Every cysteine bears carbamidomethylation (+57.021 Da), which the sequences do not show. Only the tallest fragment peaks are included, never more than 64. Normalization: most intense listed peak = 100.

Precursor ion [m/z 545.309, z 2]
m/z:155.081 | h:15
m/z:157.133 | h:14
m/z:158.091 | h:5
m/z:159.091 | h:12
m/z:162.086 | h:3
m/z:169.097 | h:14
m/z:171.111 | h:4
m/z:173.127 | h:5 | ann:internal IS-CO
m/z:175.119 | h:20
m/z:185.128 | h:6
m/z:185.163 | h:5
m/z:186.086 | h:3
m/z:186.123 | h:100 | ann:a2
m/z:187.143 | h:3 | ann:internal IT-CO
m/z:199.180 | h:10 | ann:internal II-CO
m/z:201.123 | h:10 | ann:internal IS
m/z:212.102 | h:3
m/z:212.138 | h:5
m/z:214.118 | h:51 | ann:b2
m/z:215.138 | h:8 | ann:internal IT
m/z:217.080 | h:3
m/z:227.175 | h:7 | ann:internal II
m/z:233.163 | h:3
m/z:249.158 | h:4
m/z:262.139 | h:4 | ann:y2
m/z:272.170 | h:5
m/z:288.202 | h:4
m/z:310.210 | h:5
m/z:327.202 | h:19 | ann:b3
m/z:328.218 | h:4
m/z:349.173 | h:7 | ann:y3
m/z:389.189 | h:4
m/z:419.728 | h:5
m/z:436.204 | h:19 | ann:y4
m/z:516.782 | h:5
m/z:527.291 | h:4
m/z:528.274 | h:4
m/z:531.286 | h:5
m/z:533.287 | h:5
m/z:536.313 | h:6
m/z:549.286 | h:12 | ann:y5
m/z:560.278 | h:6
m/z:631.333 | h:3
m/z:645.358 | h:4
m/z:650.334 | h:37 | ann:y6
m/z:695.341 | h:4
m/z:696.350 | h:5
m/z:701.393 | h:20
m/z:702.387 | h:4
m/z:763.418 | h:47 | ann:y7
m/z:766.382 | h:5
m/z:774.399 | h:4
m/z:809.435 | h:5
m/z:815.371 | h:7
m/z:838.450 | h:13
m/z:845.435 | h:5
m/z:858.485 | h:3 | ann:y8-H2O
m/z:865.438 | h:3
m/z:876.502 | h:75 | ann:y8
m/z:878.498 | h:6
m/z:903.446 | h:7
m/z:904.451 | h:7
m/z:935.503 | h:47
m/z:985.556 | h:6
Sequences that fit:
* NVIITISSDK (prob. 99%)
Monoisotopic mass: 1088.6077 Da | Neutral mass: 1088.603 Da | Order not shown by the fragments: N1-V2, D9-K10

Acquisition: Material from Nicotiana benthamiana was analysed. Recorded for this sample: material: leaf; treatment: biotin labelling; time: 30 min; extract: streptavidin enrichment of biotinylated proteins. The peptides result from digestion with trypsin. Instrument and fragmentation method: Q Exactive, HCD.